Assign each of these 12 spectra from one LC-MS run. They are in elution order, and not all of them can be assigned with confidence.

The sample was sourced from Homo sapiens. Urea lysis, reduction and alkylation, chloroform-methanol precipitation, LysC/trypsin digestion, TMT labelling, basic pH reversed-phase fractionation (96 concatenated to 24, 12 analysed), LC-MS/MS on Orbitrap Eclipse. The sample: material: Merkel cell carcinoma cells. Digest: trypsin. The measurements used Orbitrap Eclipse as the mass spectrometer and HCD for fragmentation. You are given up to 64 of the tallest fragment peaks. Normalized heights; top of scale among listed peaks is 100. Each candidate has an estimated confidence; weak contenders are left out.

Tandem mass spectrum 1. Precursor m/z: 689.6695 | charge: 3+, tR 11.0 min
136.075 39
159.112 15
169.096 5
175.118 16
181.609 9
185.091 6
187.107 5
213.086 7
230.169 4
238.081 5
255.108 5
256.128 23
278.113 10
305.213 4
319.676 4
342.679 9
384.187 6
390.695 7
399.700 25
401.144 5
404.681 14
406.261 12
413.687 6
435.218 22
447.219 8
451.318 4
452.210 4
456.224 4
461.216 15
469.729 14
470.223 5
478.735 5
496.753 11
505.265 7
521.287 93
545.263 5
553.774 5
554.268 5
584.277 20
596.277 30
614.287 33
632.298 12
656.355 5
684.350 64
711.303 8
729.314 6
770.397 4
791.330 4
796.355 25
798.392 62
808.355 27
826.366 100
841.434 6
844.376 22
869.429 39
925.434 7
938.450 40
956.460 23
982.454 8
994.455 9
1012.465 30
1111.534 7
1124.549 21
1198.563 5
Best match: (+304.21)-TDYNASVSVPDS(-18.01)SGPER (45%); (+304.21)-TDYNASVSVPD(-18.01)SSGPER (40%)
Peak assignments under the best match:
136.075 imm. Y
159.112 internal SV-CO
169.096 internal SV-H2O
175.118 y1
185.091 internal PD-CO
187.107 internal SV
213.086 internal PD
278.113 internal YN
305.213 whole tag
384.187 y3-NH3
404.681 y8-H2O²⁺
406.261 b1
413.687 y8²⁺
521.287 b2
545.263 y5
596.277 y6-H2O
614.287 y6
656.355 a3
684.350 b3
711.303 y7-H2O
729.314 y7
770.397 a4
798.392 b4
808.355 y8-H2O
826.366 y8
841.434 a5
869.429 b5
925.434 y9
938.450 b6-H2O
956.460 b6
994.455 y10-H2O
1012.465 y10
1111.534 y11
1124.549 b8-H2O
1198.563 y12

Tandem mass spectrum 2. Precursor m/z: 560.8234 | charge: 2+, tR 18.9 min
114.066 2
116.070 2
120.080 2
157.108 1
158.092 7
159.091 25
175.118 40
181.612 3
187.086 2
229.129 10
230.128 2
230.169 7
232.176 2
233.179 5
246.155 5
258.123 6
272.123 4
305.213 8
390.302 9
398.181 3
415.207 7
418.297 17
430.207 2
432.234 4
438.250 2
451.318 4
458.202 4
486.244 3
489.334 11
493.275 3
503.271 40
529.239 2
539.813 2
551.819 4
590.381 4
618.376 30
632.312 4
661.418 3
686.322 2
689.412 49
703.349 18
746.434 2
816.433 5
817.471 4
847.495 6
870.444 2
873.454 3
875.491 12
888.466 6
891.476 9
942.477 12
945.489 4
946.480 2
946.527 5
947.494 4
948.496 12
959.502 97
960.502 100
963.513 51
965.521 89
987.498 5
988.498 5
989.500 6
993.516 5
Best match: (+304.21)-IAEAWAR (99%)
Calculated mass: 1119.6361 Da
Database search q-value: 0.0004
Peptide ends: one end was not made by the enzyme
Peak assignments:
157.108 y1-H2O
158.092 y1-NH3
159.091 imm. W
175.118 y1
229.129 y2-NH3
246.155 y2
272.123 internal AEA
305.213 whole tag
390.302 a1
415.207 y3-NH3
418.297 b1
432.234 y3
458.202 internal AEAW
486.244 y4-NH3
489.334 b2
503.271 y4
551.819 prec-H2O²⁺
590.381 a3
618.376 b3
632.312 y5
661.418 a4
686.322 y6-NH3
689.412 b4
703.349 y6
847.495 a5
875.491 b5
946.527 b6

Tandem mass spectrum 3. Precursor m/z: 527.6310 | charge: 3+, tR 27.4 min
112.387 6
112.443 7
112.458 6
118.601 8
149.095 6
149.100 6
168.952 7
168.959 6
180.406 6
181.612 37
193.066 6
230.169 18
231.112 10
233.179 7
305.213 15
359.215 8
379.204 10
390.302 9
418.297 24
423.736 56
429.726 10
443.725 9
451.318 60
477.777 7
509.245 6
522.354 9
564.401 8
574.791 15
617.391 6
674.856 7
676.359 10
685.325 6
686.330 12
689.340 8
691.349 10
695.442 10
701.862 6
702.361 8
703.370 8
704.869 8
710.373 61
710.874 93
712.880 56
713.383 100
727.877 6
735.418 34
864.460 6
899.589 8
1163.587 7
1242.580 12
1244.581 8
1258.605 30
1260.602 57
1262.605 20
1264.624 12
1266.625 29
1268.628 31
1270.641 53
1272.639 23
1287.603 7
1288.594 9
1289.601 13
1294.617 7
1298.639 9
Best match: (+304.21)-ITTDEMIK(+304.21) with a sodium ion in place of a proton (+21.982 Da); the site is not settled (90%)
Peak assignments:
305.213 whole tag
390.302 a1
418.297 b1
423.736 y4²⁺
451.318 y1
564.401 y2
695.442 y3
735.418 b4
1163.587 y7

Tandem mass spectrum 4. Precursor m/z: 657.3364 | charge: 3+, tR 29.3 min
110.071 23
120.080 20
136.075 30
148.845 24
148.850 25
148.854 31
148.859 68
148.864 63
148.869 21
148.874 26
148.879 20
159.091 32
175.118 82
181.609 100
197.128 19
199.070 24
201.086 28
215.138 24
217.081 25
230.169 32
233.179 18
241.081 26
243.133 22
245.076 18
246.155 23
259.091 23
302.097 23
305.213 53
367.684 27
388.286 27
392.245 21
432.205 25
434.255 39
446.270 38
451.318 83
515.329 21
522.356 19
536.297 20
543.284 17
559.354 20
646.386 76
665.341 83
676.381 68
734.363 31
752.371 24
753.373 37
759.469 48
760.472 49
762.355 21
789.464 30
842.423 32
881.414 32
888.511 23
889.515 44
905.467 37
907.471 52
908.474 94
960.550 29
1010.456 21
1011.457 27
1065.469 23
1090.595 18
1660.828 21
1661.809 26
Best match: (+304.21)-SGSESEEAELSLSLAR selected as M+1 (99%)
Calculated mass: 1967.9972 Da
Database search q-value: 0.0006
Peak assignments:
175.118 y1
246.155 y2
305.213 whole tag
392.245 b1
446.270 y4
536.297 b3
559.354 y5
646.386 y6
665.341 b4
734.363 b5-H2O
752.371 b5
753.373 b5+i
759.469 y7
760.472 y7+i
881.414 b6
888.511 y8
889.515 y8+i
1010.456 b7
1011.457 b7+i

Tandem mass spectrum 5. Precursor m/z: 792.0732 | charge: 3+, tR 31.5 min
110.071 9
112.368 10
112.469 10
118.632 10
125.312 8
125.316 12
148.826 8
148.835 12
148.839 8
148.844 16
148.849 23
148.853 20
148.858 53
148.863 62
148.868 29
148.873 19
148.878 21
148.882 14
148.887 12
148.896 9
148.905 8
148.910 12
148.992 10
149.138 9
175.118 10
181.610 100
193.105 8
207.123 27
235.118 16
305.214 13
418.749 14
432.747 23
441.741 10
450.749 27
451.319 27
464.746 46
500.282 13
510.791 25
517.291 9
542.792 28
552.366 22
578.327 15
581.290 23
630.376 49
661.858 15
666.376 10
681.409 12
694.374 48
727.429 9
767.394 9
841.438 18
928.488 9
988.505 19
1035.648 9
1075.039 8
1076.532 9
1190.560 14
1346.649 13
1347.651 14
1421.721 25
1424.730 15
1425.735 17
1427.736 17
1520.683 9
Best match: (+304.21)-EM(+15.99)LPHVGVSDFC(+57.02)ETK(+304.21) selected as M+1 (99%)
Calculated mass: 2372.2001 Da
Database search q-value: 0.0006
Peak assignments:
110.071 imm. H
305.214 whole tag
451.319 y1
464.746 b5²⁺
517.291 b2-CH4SO
542.792 b7²⁺
552.366 y2
581.290 b2
630.376 b3-CH4SO
666.376 a3
681.409 y3
694.374 b3
727.429 b4-CH4SO
841.438 y4
928.488 b5
988.505 y5
1190.560 y7
1346.649 y9
1347.651 y9+i

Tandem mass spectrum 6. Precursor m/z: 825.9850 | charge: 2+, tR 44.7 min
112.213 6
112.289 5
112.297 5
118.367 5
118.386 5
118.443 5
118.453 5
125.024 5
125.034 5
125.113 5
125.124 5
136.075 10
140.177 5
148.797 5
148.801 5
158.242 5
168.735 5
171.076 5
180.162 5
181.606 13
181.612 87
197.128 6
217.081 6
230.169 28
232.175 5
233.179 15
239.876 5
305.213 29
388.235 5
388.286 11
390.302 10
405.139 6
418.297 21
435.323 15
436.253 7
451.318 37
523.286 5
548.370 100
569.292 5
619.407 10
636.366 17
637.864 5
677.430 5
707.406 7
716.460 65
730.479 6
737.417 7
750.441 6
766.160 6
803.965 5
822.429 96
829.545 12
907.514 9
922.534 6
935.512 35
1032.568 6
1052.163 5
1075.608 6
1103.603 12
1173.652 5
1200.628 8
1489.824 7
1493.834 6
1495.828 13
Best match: (+304.21)-IW(+31.99)ADIPAPK(+304.21) (90%)
Calculated mass: 1649.9638 Da
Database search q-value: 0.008
Peak assignments:
305.213 whole tag
390.302 a1
405.139 internal W(+31.99)AD
418.297 b1
451.318 y1
548.370 y2
619.407 y3
636.366 b2
707.406 b3
716.460 y4
822.429 b4
829.545 y5
907.514 a5
935.512 b5
1032.568 b6
1075.608 a7
1103.603 b7

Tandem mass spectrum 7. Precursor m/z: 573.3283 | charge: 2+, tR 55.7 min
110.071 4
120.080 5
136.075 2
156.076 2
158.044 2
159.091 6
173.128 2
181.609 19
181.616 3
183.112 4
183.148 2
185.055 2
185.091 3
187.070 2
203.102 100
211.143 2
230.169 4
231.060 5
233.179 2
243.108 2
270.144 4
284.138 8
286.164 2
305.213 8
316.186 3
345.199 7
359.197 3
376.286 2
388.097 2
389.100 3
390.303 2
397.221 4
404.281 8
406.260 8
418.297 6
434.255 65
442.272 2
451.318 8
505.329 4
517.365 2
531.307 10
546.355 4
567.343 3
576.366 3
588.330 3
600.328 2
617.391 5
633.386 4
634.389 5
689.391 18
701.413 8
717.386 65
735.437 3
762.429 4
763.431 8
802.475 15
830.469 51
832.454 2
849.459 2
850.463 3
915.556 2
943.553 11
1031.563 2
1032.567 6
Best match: (+304.21)-EPWLLPS (85%)
Calculated mass: 1144.6453 Da
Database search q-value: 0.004
Peptide ends: one end was not made by the enzyme
Peak assignments:
159.091 imm. W
183.148 internal LP-CO
185.091 y2-H2O
203.102 y2
211.143 internal LP
284.138 internal PW
305.213 whole tag
316.186 y3
397.221 internal PWL
406.260 a1
434.255 b1
531.307 b2
689.391 a3
717.386 b3
802.475 a4
830.469 b4
915.556 a5
943.553 b5

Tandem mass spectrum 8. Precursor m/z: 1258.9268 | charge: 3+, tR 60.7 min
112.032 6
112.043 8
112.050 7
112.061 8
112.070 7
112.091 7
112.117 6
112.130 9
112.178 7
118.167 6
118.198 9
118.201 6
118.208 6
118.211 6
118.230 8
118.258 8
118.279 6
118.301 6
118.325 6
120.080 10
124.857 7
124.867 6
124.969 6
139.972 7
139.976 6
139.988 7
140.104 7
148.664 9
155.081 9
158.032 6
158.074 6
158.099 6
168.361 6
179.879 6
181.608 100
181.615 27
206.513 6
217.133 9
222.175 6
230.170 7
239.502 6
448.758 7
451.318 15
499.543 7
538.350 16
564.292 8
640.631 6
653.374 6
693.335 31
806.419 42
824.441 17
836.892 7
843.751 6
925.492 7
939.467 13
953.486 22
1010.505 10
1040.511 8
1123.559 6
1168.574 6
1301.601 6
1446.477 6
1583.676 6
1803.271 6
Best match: (+304.21)-GSDELFSTC(+57.02)VTNGPFIMSSNSASAAN(+0.98)GNDSK(+304.21) (90%)
Calculated mass: 3773.7646 Da
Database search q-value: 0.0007
Peak assignments:
120.080 imm. F
451.318 y1
538.350 y2
564.292 b3
653.374 y3
693.335 b4
806.419 b5
824.441 y5
925.492 a6
939.467 y6
953.486 b6
1010.505 y7
1040.511 b7
1123.559 b8-H2O
1168.574 y9
1301.601 b9

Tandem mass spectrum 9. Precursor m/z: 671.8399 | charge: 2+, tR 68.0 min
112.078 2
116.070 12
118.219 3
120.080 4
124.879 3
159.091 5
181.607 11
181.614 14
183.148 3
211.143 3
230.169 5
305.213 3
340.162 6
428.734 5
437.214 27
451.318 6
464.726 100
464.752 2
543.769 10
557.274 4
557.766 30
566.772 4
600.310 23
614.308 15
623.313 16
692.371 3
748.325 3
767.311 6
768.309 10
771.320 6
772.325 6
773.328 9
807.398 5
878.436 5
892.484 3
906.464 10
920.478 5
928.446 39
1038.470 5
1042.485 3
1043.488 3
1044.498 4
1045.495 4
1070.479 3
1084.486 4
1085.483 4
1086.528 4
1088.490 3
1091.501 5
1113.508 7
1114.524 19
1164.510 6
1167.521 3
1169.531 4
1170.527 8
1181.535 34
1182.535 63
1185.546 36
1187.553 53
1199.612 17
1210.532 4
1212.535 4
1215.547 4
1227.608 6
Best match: (+304.21)-C(+57.02)LNVDWIP plus a sodium ion in place of a proton (+21.982 Da), site not determined (40%)
Peak assignments:
116.070 y1
159.091 imm. W
211.143 y2-H2O
305.213 whole tag
692.371 b3
748.325 y6-NH3
878.436 y7
928.446 b5
1086.528 a6
1114.524 b6
1199.612 a7
1227.608 b7

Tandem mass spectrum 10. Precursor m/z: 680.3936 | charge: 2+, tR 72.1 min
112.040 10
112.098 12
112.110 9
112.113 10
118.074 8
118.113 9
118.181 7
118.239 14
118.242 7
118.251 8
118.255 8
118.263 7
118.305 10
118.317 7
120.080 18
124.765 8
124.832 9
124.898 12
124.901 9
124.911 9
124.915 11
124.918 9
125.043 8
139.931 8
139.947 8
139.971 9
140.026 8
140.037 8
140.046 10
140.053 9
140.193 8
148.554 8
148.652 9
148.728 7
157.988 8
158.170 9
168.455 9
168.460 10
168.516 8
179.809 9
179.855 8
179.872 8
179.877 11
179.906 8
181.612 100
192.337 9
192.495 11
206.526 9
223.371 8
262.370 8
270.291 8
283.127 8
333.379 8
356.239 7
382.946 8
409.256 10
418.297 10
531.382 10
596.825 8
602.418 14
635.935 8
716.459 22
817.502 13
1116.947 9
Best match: (+304.21)-ILANTFITY (75%)
Peak assignments:
120.080 imm. F
283.127 y2
418.297 b1
531.382 b2
602.418 b3
716.459 b4
817.502 b5

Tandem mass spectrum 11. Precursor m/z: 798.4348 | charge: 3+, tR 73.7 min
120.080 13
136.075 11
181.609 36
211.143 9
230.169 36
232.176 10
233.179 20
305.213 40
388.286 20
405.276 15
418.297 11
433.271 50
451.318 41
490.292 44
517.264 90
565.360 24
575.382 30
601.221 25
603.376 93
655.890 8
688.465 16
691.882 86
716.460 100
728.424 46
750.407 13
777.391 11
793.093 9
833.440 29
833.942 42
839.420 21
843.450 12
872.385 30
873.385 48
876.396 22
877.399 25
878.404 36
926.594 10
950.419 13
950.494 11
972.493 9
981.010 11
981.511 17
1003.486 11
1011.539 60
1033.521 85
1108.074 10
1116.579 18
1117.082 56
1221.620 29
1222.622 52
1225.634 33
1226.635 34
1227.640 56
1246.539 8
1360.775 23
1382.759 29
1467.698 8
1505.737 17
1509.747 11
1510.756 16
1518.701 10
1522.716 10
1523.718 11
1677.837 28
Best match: (+304.21)-QGLLPLTFADPADYNK(+304.21) and a sodium ion in place of a proton (+21.982 Da), position not fixed by the fragments (90%)
Peak assignments:
120.080 imm. F
136.075 imm. Y
305.213 whole tag
405.276 a1
433.271 b1
451.318 y1
490.292 b2
565.360 y2
575.382 a3
603.376 b3
688.465 a4
716.460 b4
728.424 y3
839.420 y12²⁺
843.450 y4
926.594 b6
972.493 y15-NH3²⁺
981.010 y15²⁺
981.511 y15²⁺+i
1011.539 y6
1382.759 b10
1467.698 y10
1677.837 y12

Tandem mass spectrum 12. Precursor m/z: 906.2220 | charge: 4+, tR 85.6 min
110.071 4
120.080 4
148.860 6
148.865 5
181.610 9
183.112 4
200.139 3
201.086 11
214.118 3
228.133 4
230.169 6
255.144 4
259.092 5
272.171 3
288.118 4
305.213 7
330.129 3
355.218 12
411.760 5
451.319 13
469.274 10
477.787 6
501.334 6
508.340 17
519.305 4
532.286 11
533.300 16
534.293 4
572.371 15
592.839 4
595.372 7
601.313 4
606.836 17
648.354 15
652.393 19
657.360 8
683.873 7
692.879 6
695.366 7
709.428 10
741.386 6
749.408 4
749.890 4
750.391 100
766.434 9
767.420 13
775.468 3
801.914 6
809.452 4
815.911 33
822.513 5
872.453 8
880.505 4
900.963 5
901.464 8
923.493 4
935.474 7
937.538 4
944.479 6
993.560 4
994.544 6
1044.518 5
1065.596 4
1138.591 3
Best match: (+304.21)-PVAHIDQFTADMLGSAELAEEVNLNGSGK(+304.21) (99%)
Calculated mass: 3620.8642 Da
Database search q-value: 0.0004
Peak assignments:
110.071 imm. H
120.080 imm. F
200.139 internal NL-CO
201.086 internal AE
214.118 internal VN
228.133 internal NL
259.092 internal EE
288.118 internal TAD
305.213 whole tag
330.129 internal AEE
355.218 b4²⁺
411.760 b5²⁺
451.319 y1
469.274 b6²⁺
501.334 b2
508.340 y2
533.300 b7²⁺
572.371 b3
595.372 y3
606.836 b8²⁺
648.354 b9-H2O²⁺
652.393 y4
657.360 b9²⁺
683.873 b10-H2O²⁺
692.879 b10²⁺
709.428 b4
741.386 b11-H2O²⁺
749.408 y5-NH3
750.391 b11²⁺
766.434 y5
815.911 b12²⁺
822.513 b5
872.453 b13²⁺
900.963 b14²⁺
901.464 b14²⁺+i
935.474 b15-H2O²⁺
937.538 b6
944.479 b15²⁺
993.560 y7
1044.518 b17²⁺
1065.596 b7